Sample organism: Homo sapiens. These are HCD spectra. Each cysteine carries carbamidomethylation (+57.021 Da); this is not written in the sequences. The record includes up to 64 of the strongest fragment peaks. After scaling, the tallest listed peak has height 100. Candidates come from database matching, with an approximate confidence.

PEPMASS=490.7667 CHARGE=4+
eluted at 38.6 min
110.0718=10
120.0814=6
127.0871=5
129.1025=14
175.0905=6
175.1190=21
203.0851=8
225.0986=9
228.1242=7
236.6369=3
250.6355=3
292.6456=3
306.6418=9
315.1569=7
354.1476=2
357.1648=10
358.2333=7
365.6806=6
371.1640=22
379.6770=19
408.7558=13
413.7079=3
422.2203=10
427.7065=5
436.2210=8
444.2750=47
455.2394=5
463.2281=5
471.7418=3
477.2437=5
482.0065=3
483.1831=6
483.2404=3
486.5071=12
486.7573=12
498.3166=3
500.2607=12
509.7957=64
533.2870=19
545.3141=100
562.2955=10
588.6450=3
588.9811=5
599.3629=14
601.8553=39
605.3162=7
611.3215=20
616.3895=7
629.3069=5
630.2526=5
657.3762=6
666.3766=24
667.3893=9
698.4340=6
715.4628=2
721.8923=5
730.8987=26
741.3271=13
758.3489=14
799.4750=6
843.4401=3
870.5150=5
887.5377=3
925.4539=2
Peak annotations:
Imm-H 110.0718
Imm-F 120.0814
internal AM-CO 175.0905
y1 175.1190
internal AM 203.0851
internal SH 225.0986
b4²⁺ 250.6355
b5-NH3²⁺ 306.6418
b5²⁺ 315.1569
y6²⁺ 358.2333
b6-NH3²⁺ 371.1640
b6²⁺ 379.6770
y7²⁺ 408.7558
b7-NH3²⁺ 427.7065
b7²⁺ 436.2210
y8²⁺ 444.2750
b8-NH3²⁺ 463.2281
b8²⁺ 471.7418
internal SHEE 483.1831
b4-NH3 483.2404
precursor-NH3⁴⁺ 486.5071
precursor-NH3⁴⁺ isotope 486.7573
y4-NH3 498.3166
b4 500.2607
y9²⁺ 509.7957
y14³⁺ 533.2870
y10²⁺ 545.3141
y15³⁺ 562.2955
y5-NH3 599.3629
y11²⁺ 601.8553
y16³⁺ 611.3215
y5 616.3895
b5 629.3069
y12-H2O²⁺ 657.3762
y12²⁺ 666.3766
y6-NH3 698.4340
y6 715.4628
y13-H2O²⁺ 721.8923
y13²⁺ 730.8987
b6-NH3 741.3271
b6 758.3489
y7-NH3 799.4750
y8-NH3 870.5150
y8 887.5377
Hits: {"KFSHEEIAMATVTALRR": 0.99}
Molecular formula: C85H142N26O25S
Calculated mass: 1959.0360 Da
Error: +0.9 ppm
Share of listed intensity explained: 85%
Backbone bonds with an ion: 13 of 16
From protein: Fructose-bisphosphate aldolase A (ALDOA, P04075)
Protein positions: 243-259
Observed mass: 1959.038 Da